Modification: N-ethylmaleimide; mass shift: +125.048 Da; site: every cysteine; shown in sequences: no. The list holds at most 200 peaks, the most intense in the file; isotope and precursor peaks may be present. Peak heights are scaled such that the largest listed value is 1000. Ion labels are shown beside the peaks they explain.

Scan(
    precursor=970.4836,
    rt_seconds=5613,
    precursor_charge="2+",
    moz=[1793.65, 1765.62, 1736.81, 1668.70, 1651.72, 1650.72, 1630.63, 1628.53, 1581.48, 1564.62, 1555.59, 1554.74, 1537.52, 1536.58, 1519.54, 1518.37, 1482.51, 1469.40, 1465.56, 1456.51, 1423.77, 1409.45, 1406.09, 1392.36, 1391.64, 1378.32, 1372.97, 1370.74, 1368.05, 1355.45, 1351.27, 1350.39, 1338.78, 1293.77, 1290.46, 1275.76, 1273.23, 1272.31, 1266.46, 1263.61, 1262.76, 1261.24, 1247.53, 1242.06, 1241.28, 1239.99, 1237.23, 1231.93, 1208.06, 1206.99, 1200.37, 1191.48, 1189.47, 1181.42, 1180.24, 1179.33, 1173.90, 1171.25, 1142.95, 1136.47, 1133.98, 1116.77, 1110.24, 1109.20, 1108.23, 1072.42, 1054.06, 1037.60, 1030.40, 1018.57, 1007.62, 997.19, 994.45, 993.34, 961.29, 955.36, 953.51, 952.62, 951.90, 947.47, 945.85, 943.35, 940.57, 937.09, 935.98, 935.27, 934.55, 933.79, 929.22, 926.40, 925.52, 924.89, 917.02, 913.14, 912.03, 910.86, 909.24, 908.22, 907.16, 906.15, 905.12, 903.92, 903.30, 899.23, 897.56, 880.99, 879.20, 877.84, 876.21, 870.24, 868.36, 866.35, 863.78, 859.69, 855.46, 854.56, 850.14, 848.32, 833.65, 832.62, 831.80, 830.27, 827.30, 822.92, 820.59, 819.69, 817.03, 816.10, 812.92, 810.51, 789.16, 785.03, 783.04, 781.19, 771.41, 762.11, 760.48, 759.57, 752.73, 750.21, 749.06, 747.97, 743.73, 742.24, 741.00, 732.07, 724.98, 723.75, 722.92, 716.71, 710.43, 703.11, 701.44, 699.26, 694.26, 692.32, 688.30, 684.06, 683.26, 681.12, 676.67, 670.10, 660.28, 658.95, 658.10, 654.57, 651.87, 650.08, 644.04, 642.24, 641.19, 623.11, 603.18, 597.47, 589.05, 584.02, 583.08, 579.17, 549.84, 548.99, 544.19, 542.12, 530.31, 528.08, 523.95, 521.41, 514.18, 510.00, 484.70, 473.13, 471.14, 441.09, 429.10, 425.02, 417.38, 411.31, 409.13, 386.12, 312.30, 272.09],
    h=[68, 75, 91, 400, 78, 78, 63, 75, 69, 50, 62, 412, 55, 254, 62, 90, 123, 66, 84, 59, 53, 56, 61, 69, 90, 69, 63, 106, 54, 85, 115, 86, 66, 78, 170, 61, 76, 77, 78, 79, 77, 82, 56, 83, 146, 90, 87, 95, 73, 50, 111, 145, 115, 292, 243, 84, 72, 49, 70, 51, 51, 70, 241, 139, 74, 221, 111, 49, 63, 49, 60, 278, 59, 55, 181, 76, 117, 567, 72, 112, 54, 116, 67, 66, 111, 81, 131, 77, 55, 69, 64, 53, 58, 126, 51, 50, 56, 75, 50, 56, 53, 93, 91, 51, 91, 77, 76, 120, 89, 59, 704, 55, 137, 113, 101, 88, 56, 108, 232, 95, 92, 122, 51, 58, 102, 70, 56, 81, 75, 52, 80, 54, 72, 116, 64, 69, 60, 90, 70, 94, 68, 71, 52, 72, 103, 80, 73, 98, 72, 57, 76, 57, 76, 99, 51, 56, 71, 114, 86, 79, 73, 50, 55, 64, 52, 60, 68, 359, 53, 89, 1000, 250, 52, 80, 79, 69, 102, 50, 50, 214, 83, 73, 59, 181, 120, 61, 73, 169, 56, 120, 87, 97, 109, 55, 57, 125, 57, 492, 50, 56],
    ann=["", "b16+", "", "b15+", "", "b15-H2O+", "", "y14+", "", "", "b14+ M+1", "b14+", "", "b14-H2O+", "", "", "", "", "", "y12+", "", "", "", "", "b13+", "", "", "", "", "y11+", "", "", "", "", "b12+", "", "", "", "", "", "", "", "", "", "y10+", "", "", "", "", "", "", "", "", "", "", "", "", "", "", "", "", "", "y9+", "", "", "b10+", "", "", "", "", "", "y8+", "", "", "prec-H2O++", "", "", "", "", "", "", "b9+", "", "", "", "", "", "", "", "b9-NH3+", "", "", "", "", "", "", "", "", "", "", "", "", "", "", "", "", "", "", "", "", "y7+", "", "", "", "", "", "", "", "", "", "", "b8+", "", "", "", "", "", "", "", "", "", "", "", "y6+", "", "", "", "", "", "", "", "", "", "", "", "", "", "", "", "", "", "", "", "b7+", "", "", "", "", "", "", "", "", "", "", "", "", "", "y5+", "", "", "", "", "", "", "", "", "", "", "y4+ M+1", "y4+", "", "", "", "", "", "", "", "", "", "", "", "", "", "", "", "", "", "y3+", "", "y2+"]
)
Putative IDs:
#1 IVVTATNMLESMTYNPR - 0.99
Modifications: none
Molecular formula: C83H138N22O27S2
Calculated monoisotopic mass: 1938.9543 Da
Precursor mass error: -0.9 ppm
Backbone bonds with an ion: 13 of 16

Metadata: Enzyme: trypsin. Instrument: Orbitrap Fusion Lumos, CID. Expect fragment mass errors of up to 0.5 m/z.